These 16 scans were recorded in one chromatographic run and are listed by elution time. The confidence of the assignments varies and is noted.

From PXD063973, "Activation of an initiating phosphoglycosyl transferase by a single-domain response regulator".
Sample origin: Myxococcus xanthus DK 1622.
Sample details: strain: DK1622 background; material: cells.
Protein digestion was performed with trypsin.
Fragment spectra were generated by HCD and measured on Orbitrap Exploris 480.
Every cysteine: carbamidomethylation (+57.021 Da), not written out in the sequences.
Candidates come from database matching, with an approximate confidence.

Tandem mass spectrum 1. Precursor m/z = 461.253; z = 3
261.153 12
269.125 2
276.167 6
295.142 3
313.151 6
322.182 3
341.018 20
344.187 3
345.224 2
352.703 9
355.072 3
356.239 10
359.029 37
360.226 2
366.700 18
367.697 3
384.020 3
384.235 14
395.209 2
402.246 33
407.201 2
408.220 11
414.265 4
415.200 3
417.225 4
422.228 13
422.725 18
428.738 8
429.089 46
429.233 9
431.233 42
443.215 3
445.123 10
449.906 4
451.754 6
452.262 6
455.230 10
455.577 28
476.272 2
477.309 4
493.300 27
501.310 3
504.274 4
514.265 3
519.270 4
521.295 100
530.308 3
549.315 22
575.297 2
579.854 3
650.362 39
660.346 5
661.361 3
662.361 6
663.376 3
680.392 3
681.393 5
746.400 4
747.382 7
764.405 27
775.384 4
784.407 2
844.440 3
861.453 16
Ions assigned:
  261.153 b4^2
  295.142 int. PNT-H2O
  313.151 int. PNT
  345.224 y3
  356.239 a3
  366.700 b6^2
  384.235 b3
  402.246 y4
  408.220 b7-H2O^2
  417.225 b7^2
  422.228 y8-H2O^2
  422.725 y8-NH3^2
  431.233 y8^2
  455.577 precursor-NH3^3
  493.300 a4
  504.274 b4-NH3
  519.270 b9^2
  521.295 b4
  549.315 y5
  650.362 y6
  746.400 y7-H2O
  747.382 y7-NH3
  764.405 y7
  844.440 y8-NH3
  861.453 y8
Putative peptide: RQVHPNTFGVAR (99%)
Explained intensity: 64%

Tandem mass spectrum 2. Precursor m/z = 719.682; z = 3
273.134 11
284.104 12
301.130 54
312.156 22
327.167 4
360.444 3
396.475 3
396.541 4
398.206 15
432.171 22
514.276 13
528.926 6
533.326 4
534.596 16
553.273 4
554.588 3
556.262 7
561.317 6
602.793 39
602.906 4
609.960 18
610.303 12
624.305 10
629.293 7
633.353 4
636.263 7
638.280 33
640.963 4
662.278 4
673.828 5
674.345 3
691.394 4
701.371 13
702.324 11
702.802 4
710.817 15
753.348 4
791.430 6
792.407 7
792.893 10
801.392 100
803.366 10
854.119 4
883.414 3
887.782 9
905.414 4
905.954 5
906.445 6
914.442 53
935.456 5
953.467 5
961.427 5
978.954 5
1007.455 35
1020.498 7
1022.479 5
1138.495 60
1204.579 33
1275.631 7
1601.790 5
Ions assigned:
  312.156 b3-H2O
  327.167 int. PGTA
  398.206 int. PGTAA
  556.262 b5
  602.793 y13^2
  609.960 y20^3
  633.353 y6
  673.828 y15^2
  791.430 y8
  792.893 y18-NH3^2
  801.392 y18^2
  906.445 y9
  914.442 y20^2
  935.456 b10-H2O
  953.467 b10
  978.954 y21^2
  1020.498 y11
  1022.479 y22^2
  1204.579 y13
  1275.631 y14
  1601.790 y18
Putative peptide: LSEPEPGTAAPSGGDSASSSKPK (99%)
Explained intensity: 45%
Likely also present: YHMGFSSDHTTR, 2+, precursor 719.81. Ions: b2 301.130, b3 432.171, y4 514.276, b5 636.263, y7 803.366, y9 1007.455, y10 1138.495

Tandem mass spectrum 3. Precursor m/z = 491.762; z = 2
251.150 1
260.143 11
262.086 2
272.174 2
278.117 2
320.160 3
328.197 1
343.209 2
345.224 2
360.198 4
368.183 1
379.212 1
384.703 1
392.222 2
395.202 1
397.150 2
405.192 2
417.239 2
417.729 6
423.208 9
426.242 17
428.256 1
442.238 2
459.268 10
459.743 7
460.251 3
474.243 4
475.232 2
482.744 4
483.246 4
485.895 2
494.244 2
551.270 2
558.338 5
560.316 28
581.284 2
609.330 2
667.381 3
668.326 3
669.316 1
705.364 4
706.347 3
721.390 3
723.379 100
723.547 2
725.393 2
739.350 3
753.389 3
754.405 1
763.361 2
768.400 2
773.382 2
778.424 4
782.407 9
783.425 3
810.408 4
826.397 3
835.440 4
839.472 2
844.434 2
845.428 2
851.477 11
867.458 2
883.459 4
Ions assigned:
  260.143 b2
  328.197 y3-NH3
  345.224 y3
  405.192 b3-H2O
  417.239 y7-H2O^2
  417.729 y7-NH3^2
  423.208 b3
  426.242 y7^2
  442.238 y4-NH3
  459.268 y4
  483.246 precursor-NH3^2
  560.316 y5
  705.364 y6-H2O
  706.347 y6-NH3
  723.379 y6
  851.477 y7
Putative peptide: MKYTNLGR (99%)
Explained intensity: 63%
Likely also present: M[Oxidation]GGYVVQGR, 2+, precursor 491.74. Ions: b3 262.086, y3 360.198, y5 558.338, y7 778.424, y8 835.440

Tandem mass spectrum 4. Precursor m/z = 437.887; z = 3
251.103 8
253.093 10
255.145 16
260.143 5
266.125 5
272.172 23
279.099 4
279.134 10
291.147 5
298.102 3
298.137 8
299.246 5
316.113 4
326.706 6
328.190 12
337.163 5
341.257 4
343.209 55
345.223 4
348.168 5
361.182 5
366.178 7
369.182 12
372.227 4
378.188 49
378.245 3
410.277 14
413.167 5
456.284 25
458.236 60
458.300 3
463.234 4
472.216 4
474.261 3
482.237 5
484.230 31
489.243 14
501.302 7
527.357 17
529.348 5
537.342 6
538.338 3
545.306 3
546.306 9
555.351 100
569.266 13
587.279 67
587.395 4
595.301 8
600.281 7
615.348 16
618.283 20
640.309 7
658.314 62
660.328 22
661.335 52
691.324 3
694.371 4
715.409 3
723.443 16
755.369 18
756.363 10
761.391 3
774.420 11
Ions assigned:
  266.125 b2
  291.147 b5^2
  337.163 b3
  361.182 y3
  472.216 y4-NH3
  484.230 b4
  489.243 y4
  569.266 b10^2
  600.281 y5-H2O
  618.283 y5
  694.371 b6
Putative peptide: HQAFPLEQEGR (90%)
Explained intensity: 12%
Likely also present: KVLDVPAEDAPR, 3+, precursor 437.24. Ions: y2 272.172, b3 341.257, y3 343.209, b4 456.284, y4 458.236, b5 555.351, y5 587.279, y6 658.314, b7 723.443, y7 755.369

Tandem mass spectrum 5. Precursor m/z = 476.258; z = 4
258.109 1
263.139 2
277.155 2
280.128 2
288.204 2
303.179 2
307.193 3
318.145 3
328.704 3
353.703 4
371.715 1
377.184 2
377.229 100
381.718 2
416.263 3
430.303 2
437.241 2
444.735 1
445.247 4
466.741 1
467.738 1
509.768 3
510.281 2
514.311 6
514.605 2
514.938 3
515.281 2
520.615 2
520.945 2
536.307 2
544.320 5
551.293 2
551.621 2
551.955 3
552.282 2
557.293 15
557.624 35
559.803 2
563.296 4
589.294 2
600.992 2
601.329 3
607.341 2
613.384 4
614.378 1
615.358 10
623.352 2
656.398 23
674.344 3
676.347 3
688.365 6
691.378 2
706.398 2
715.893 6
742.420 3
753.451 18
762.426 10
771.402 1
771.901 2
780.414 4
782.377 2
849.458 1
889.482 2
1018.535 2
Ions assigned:
  307.193 y6^2
  371.715 y7^2
  445.247 y8^2
  509.768 y9^2
  514.311 y5
  520.615 y14^3
  520.945 y14^3 iso1
  563.296 y15^3
  600.992 y16^3
  601.329 y16^3 iso1
  613.384 y6
  623.352 y11^2
  715.893 y13^2
  742.420 y7
  771.402 y14-H2O^2
  771.901 y14-NH3^2
  780.414 y14^2
  889.482 y8
  1018.535 y9
Putative peptide: TLQEGQKVEFEVGRGPK (90%)
Explained intensity: 16%
Likely also present: TSFAQLQR, 2+, precursor 475.76. Ions: y2 303.179, y3 416.263, y4 544.320, y5 615.358, y6 762.426, y7 849.458

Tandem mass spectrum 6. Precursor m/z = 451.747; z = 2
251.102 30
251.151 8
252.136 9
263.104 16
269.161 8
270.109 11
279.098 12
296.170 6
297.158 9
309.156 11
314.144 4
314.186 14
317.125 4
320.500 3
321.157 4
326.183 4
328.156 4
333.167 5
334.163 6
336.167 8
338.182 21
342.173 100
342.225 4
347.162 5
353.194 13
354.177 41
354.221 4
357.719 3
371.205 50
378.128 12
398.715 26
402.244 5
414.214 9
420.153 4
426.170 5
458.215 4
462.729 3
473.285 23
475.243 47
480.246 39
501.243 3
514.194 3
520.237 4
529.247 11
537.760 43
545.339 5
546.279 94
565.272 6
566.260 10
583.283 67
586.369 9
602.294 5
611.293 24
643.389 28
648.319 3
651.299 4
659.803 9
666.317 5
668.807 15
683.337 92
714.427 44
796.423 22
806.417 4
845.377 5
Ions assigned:
  317.125 b4
  357.719 y7^2
  402.244 y3
  473.285 y4
  501.243 b6
  586.369 y5
  611.293 b7-H2O
  643.389 y6
  714.427 y7
Putative peptide: GMAGLAQVR (90%)
Explained intensity: 13%
Likely also present: KGQGPDFDYLHAHYR, 4+, precursor 451.72. Ions: y2 338.182, b4 371.205, y3 475.243, y4 546.279, b6 583.283, y5 683.337, y6 796.423, b8 845.377

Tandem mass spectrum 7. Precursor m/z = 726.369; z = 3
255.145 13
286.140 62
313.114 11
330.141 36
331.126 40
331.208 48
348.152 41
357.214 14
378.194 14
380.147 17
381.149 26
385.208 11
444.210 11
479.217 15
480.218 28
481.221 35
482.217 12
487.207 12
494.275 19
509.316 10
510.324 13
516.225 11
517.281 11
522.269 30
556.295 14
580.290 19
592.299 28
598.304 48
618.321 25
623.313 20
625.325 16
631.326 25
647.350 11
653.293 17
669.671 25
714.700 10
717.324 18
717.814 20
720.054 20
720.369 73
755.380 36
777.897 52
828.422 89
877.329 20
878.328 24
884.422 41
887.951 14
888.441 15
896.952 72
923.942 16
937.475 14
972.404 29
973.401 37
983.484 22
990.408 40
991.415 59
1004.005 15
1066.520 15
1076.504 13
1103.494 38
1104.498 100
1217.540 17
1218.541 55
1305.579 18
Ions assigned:
  286.140 b3
  331.208 y3
  357.214 a4
  378.194 y7^2
  385.208 b4
  494.275 a5
  522.269 b5
  556.295 y10^2
  618.321 y6
  623.313 b6
  631.326 y18^3
  647.350 b13^2
  669.671 y19^3
  720.369 precursor-H2O^3
  755.380 y7
  777.897 y15^2
  828.422 y16^2
  884.422 y8
  887.951 y17-H2O^2
  888.441 y17-NH3^2
  896.952 y17^2
  923.942 b18^2
  937.475 b10
  983.484 y9
  1004.005 y19^2
  1066.520 b11
Putative peptide: GIDVHTGSAVEKVEHTADGVR (99%)
Explained intensity: 44%

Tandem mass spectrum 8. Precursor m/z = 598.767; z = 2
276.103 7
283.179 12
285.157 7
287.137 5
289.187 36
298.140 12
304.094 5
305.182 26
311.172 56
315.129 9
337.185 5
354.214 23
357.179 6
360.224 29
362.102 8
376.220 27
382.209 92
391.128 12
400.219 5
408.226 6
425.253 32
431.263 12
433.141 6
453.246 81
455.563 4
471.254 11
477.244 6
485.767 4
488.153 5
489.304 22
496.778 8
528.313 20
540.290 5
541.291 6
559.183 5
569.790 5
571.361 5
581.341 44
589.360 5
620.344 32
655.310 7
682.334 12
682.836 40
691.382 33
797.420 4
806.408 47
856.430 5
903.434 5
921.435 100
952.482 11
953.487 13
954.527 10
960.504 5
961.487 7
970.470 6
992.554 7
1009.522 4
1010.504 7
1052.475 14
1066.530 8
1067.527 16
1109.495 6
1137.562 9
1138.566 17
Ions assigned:
  276.103 b3
  304.094 int. GMD
  305.182 y3
  337.185 y7-H2O^2
  362.102 int. MDD
  376.220 y4
  391.128 b4
  433.141 int. MDDA
  489.304 y5
  559.183 b6-H2O
  620.344 y6
  691.382 y7
  806.408 y8
  921.435 y9
  1052.475 y10
  1109.495 y11
Putative peptide: SGMDDAMLASAK (99%)
Explained intensity: 32%

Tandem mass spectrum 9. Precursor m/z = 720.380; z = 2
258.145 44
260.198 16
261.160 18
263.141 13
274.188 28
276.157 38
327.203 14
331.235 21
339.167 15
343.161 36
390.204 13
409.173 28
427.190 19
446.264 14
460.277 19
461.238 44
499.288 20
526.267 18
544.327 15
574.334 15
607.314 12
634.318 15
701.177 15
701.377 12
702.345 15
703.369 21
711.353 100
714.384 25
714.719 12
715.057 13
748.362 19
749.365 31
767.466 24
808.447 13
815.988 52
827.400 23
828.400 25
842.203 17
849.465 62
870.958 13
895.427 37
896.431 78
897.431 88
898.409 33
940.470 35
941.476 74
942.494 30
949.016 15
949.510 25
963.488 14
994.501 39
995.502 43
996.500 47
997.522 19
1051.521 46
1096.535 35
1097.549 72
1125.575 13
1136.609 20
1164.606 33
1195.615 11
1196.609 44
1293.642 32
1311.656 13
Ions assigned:
  258.145 y2-H2O
  276.157 y2
  446.264 y4
  526.267 b9^2
  808.447 b6
  994.501 b8
  995.502 b8 iso1
  996.500 b8 iso2
  1051.521 b9
  1136.609 a10
  1164.606 b10
  1293.642 b11
Putative peptide: FVRYELGEGIEK (90%)
Explained intensity: 21%
Likely also present: QDVTVFNTGDSVR, 2+, precursor 719.36. Ions: y2 274.188, b3 343.161, y6 634.318, y7 748.362, y8 895.427

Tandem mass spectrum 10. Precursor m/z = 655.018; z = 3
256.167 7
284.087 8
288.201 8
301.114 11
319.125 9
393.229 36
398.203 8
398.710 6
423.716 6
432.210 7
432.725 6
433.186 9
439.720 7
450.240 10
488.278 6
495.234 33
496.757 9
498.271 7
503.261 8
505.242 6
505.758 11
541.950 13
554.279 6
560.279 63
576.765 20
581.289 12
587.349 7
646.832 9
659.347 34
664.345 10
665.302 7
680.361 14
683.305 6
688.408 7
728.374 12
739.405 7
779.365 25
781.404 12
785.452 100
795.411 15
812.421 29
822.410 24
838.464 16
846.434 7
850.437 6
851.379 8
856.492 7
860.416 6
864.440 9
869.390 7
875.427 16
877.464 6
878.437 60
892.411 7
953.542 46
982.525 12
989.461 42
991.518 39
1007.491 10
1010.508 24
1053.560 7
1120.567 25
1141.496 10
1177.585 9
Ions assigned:
  288.201 y2
  393.229 y7^2
  398.203 int. TQPA
  432.725 b8-H2O^2
  488.278 y4
  496.757 b9-H2O^2
  505.758 b9^2
  554.279 b10^2
  581.289 b5
  587.349 y5
  680.361 b6
  688.408 y6
  781.404 b7
  785.452 y7
  838.464 y8-H2O
  856.492 y8
  864.440 b8-H2O
  953.542 y9
  1010.508 b9
Putative peptide: LCAHVVTTQPAPTVAELR (99%)
Explained intensity: 33%
Likely also present: NAHSATTWSGQYVGGAEAR, 3+, precursor 654.97. Ions: y5 503.261, y6 560.279, y7 659.347, y8 822.410, b8 869.390, y10 1007.491, b11 1141.496

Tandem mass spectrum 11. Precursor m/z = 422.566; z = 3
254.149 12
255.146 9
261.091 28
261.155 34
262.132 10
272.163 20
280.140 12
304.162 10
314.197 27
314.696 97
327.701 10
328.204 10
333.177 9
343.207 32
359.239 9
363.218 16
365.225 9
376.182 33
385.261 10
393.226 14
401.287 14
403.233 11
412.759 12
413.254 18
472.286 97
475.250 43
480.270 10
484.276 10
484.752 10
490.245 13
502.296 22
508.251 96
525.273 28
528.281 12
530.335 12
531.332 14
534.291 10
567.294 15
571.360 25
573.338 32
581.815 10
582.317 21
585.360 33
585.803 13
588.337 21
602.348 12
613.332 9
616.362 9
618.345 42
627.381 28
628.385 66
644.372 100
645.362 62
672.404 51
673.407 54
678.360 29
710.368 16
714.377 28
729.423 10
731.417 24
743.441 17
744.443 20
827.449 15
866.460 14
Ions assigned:
  261.155 y2
  262.132 b3-H2O
  280.140 b3
  376.182 y3
  393.226 b4
  475.250 y4
  490.245 b5-H2O
  508.251 b5
  588.337 y5
  645.362 y6
  678.360 b7
Putative peptide: HAALDIGLVDNK (99%)
Explained intensity: 23%

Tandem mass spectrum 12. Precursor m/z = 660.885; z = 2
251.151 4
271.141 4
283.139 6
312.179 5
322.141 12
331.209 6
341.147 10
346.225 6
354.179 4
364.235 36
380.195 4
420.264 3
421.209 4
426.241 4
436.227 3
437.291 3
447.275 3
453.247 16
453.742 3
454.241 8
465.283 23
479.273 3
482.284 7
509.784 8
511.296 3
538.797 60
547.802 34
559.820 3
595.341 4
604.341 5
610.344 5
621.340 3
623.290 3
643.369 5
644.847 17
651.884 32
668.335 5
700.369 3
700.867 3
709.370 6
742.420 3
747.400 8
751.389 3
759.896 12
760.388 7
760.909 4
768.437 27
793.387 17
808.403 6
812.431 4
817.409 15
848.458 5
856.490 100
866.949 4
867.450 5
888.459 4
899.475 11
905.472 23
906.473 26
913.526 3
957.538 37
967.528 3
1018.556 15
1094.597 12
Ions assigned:
  251.151 int. IH
  331.209 y3
  346.225 b3-H2O
  364.235 b3
  437.291 a4
  447.275 b4-H2O
  465.283 b4
  479.273 y9^2
  538.797 y10-H2O^2
  547.802 y10^2
  595.341 y11-H2O^2
  604.341 y11^2
  651.884 precursor-H2O^2
  856.490 y8
  957.538 y9
  1094.597 y10
Putative peptide: LIHTPVSLEVGR (90%)
Explained intensity: 50%
Likely also present: VAGPQPAGDIVDTEGNVLGTHQGIHR, 4+, precursor 660.34. Ions: y2 312.179, b5 453.247, y4 482.284, y5 610.344, b7 621.340, y6 747.400, b9 793.387, y8 905.472, b10 906.473, y9 1018.556

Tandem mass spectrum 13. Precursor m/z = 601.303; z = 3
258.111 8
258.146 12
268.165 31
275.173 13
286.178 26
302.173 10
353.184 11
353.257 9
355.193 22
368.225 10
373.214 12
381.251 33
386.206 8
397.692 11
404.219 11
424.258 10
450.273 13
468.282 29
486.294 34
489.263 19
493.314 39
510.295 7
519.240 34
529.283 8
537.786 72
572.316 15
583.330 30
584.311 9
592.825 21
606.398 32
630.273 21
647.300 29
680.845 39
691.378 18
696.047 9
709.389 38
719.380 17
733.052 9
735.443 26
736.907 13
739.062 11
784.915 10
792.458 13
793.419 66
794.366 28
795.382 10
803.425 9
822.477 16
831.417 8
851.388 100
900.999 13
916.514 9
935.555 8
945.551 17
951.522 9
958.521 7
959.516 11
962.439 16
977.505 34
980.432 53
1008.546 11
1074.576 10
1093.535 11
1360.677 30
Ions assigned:
  258.111 int. EQ
  258.146 y2-NH3
  268.165 int. PGI
  275.173 y2
  355.193 b7^2
  381.251 int. PGIL
  386.206 y3-H2O
  397.692 y6^2
  404.219 y3
  424.258 int. TPKP
  493.314 int. PKPGI
  510.295 int. PGILE
  519.240 y4
  529.283 y14^3
  606.398 int. PKPGIL
  630.273 y5-NH3
  647.300 y5
  680.845 y12^2
  691.378 b7-H2O
  709.389 b7
  784.915 y14-NH3^2
  793.419 y14^2
  794.366 y6
  822.477 b8
  851.388 y7
  951.522 b9
  962.439 y8-H2O
  980.432 y8
  1008.546 b10
  1093.535 y9
  1360.677 y12
Putative peptide: DTPKPGILEGFQDEQK (99%)
Explained intensity: 58%

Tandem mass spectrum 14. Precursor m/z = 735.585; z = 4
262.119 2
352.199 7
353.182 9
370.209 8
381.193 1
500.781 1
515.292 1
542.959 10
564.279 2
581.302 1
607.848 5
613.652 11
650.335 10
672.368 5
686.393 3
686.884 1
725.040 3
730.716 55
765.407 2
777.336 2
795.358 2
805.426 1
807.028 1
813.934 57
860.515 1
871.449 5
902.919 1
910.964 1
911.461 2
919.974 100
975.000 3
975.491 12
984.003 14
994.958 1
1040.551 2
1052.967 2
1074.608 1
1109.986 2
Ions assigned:
  262.119 b3
  564.279 y10-H2O^2
  795.358 y13^2
  994.958 y18^2
  1109.986 y20^2
Putative peptide: GFGFIAQDDGGADVFCHHTAIQTDGFR (60%)

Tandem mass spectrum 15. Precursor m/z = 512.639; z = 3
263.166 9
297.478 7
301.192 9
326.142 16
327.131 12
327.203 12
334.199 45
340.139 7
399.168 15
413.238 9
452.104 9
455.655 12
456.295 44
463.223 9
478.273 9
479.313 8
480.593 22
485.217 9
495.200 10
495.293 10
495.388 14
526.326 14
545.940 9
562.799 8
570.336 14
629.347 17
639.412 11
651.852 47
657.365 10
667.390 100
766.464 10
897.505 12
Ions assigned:
  334.199 y6^2
  413.238 int. ALEV
  456.295 y4
  570.336 y5
  639.412 b6
  667.390 y6
  766.464 y7
  897.505 y8
Putative peptide: ILALEVMVPNPAIR (90%)
Explained intensity: 45%

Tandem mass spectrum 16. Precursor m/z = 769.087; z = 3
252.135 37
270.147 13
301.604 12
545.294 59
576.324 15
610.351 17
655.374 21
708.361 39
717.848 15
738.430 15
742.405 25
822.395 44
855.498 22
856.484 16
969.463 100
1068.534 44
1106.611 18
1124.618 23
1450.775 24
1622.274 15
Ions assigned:
  545.294 y5
  655.374 b7
  708.361 y6
  742.405 b8
  822.395 y7
  855.498 b9
  969.463 y8
  1068.534 y9
  1106.611 b12-H2O
  1124.618 b12
  1450.775 y13
Putative peptide: LQSGLGVSLPATLVFNYPTAEK (90%)
Explained intensity: 73%